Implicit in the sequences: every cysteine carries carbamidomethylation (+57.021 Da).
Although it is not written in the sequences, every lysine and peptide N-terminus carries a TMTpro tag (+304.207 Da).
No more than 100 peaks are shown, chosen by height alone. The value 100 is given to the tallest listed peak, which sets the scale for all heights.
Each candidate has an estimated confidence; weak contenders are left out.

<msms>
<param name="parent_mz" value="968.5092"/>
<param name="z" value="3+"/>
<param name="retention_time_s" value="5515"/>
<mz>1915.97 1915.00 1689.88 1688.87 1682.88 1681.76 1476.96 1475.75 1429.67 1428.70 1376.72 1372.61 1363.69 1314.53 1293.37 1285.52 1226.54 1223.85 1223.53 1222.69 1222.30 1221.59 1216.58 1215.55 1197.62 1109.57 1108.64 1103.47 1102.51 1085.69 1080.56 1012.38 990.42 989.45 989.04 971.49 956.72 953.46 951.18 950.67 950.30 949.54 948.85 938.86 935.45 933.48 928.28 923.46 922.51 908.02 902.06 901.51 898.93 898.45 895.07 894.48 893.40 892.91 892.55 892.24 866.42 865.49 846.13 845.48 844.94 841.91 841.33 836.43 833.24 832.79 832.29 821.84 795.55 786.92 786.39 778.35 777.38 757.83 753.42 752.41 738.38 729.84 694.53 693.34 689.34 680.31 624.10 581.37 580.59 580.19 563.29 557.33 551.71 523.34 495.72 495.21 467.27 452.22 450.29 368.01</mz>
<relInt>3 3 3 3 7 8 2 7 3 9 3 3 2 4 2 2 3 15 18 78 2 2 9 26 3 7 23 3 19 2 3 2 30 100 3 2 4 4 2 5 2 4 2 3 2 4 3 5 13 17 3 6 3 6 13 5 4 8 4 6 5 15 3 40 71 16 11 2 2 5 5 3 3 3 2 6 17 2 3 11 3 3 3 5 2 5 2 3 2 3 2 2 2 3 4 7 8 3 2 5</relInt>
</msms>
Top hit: FATGAIGWNPGVNVLLPDGYHTSGR, firm, 99%
Modifications: only the fixed ones; Theoretical neutral mass: 2902.5051 Da; Error: +0.2 ppm; Explained intensity: 69%; Organism: Streptomyces formicae; Measured neutral mass: 2902.506 Da
Peak assignments:
557.33,y5+
777.38,y7+
989.45,y9+
1102.51,y10+
551.71,y10++
1215.55,y11+
1428.70,y13+
1681.76,y16+
841.91,y16++
898.45,y17++
1226.54,y24++
452.22,b1+
523.34,b2+
752.41,b5+
865.49,b6+
922.51,b7+
1108.64,b8+
1222.69,b9+
1376.72,b11+
1475.75,b12+
738.38,b12++
795.55,b13++
1688.87,b14+
844.94,b14++
901.51,b15++
1915.00,b16+
971.49,y9-H2O+
1197.62,y11-H2O+
894.48,a7+
1080.56,a8+
892.91,b15-H2O++ or b15-NH3++
753.42,b5+ isotope
778.35,y7+ isotope
866.42,b6+ isotope
923.46,b7+ isotope
990.42,y9+ isotope
1103.47,y10+ isotope
1109.57,b8+ isotope
1216.58,y11+ isotope
1223.53,b9+ isotope
1429.67,y13+ isotope
1682.88,y16+ isotope
1689.88,b14+ isotope
1915.97,b16+ isotope

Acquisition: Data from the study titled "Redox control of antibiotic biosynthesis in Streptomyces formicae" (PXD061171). The sample under study is from Streptomyces formicae. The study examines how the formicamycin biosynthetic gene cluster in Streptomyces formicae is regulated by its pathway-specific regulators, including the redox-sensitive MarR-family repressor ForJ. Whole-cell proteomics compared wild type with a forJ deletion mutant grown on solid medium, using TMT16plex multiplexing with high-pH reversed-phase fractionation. The protease used was trypsin. Run on Orbitrap Eclipse, fragmented with CID. Fragment masses are of low resolution, good to about 0.5 m/z.